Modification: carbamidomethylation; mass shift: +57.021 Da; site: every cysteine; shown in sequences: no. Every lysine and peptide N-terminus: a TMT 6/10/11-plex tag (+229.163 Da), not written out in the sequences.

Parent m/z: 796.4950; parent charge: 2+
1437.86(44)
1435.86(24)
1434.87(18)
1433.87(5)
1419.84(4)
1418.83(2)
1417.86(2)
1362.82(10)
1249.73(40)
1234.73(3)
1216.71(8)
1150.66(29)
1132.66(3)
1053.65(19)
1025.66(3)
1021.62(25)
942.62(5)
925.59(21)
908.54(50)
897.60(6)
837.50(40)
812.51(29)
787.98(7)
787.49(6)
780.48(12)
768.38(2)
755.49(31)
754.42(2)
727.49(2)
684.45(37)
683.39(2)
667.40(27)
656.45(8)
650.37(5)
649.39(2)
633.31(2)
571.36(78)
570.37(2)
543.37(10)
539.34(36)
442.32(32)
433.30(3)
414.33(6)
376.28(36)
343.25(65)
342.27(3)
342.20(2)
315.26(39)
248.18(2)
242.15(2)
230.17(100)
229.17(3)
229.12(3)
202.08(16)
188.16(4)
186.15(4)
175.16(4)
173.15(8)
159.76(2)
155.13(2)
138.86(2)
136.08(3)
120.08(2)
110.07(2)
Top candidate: IVEIAGLQYK, probability 0.99
Mods: only the fixed ones
Molecular formula: C69[13C]8H128N14[15N]2O19
Precursor mass error: +0.2 ppm
Intensity explained: 82%
Bond coverage: 9 of 9
Precursor neutral mass: 1590.975 Da
Cleavage: one end was not made by the enzyme
Residues whose order the peaks leave open: none
What each peak is: {"Y immonium": 136.08, "VE internal": 229.12, "cleaved tag": 230.17, "LQ internal": 242.15, "a1+": 315.26, "VEI internal": 342.20, "b1+": 343.25, "y1+": 376.28, "a2+": 414.33, "b2+": 442.32, "y2+": 539.34, "a3+": 543.37, "b3+": 571.36, "y3-H2O+": 649.39, "y3-NH3+": 650.37, "a4+": 656.45, "y3+": 667.40, "b4+": 684.45, "a5+": 727.49, "b5+": 755.49, "y4+": 780.48, "prec-H2O++": 787.49, "prec-NH3++": 787.98, "b6+": 812.51, "y5+": 837.50, "a7+": 897.60, "y6+": 908.54, "b7+": 925.59, "y7+": 1021.62, "a8+": 1025.66, "b8+": 1053.65, "y8-H2O+": 1132.66, "y8+": 1150.66, "b9+": 1216.71, "y9+": 1249.73}

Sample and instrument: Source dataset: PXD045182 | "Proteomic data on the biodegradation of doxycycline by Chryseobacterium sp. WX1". The sample under study is from Chryseobacterium sp. P567. Conditions of this sample: strain: WX1; material: cells; time: 24 h; medium: doxycycline degradation medium. Proteins were proteolysed with trypsin. The instrument was Orbitrap Exploris 480, and the fragmentation method was HCD.